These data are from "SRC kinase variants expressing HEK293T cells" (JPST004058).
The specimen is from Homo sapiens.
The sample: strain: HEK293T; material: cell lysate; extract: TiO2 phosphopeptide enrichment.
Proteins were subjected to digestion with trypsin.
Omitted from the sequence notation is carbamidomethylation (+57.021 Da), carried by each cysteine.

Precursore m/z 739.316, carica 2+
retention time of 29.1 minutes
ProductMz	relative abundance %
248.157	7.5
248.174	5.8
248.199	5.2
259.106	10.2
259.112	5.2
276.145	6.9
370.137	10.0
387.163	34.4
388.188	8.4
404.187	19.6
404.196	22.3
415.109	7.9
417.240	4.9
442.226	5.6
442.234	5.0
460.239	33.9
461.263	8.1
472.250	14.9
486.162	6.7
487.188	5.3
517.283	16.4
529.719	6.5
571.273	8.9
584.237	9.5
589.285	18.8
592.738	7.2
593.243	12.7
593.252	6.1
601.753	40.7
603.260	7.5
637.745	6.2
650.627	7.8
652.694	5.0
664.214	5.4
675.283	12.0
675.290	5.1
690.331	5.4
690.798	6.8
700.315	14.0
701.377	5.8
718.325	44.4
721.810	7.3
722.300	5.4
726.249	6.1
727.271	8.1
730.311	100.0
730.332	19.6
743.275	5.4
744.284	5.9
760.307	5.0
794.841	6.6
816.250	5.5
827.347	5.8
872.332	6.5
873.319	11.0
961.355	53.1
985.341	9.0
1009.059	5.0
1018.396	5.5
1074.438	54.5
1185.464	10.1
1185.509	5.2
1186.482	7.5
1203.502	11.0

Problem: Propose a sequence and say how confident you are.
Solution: QFQLY[+79.9663]EEPDTK (high)

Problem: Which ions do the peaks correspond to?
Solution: 248.157 (y2); 259.106 (b2-NH3); 387.163 (b3-NH3); 404.196 (b3); 442.226 (y4-H2O); 460.239 (y4); 486.162 (internal LY[+79.9663]E); 517.283 (b4); 571.273 (y5-H2O); 589.285 (y5); 592.738 (y9-H2O 2+); 593.243 (y9-NH3 2+); 601.753 (y9 2+); 675.290 (y10 2+); 690.331 (p-H3PO4 2+); 700.315 (y6-H2O); 718.325 (y6); 730.311 (p-H2O 2+); 743.275 (b5-NH3); 760.307 (b5); 872.332 (b6-NH3); 961.355 (y7); 1018.396 (b7); 1074.438 (y8); 1185.464 (y9-NH3)